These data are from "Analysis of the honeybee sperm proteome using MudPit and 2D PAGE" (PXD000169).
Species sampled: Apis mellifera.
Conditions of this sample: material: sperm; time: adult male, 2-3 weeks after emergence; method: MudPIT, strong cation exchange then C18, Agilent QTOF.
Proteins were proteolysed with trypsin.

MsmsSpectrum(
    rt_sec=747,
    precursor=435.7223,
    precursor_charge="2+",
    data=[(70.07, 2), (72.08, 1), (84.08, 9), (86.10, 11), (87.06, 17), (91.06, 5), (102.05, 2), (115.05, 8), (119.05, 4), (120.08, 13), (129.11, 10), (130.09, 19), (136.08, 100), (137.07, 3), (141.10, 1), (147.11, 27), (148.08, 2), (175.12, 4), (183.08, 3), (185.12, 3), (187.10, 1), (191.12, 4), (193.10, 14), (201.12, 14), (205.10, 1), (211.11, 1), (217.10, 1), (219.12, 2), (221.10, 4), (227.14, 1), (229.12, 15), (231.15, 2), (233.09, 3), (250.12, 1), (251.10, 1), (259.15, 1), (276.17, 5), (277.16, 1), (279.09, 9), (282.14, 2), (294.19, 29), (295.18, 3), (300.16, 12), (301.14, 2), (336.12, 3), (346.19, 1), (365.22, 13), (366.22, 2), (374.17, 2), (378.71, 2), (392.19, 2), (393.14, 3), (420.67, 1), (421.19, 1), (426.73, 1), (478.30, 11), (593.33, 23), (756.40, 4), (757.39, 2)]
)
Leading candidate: GGYDLAFK
Est. probability: 0.99
PTMs: none
Elemental formula: C41H59N9O12
Precursor error: +2.0 ppm
Bonds covered: 6 of 7
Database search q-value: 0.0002
Species: Apis mellifera
Termini: one end was not made by the enzyme
Ions assigned:
m/z 136.08: imm(Y)
m/z 294.19: y2
m/z 147.11: y1
m/z 593.33: y5
m/z 130.09: y1-NH3
m/z 87.06: a2
m/z 229.12: DL internal
m/z 201.12: DL-CO internal
m/z 193.10: GY-CO internal
m/z 365.22: y3
m/z 120.08: imm(F)
m/z 300.16: DLA internal
m/z 86.10: imm(L/I)
m/z 478.30: y4
m/z 129.11: y1-H2O
m/z 84.08: imm(K-NH3)
m/z 115.05: b2
m/z 276.17: y2-H2O
m/z 221.10: GY internal
m/z 756.40: y6
m/z 191.12: AF-CO internal
m/z 336.12: GYD internal
m/z 393.14: b4
m/z 378.71: y6++
m/z 219.12: AF internal
m/z 231.15: y4-NH3++
m/z 392.19: YDL internal
m/z 277.16: y2-NH3
m/z 426.73: precursor-H2O++
m/z 250.12: a3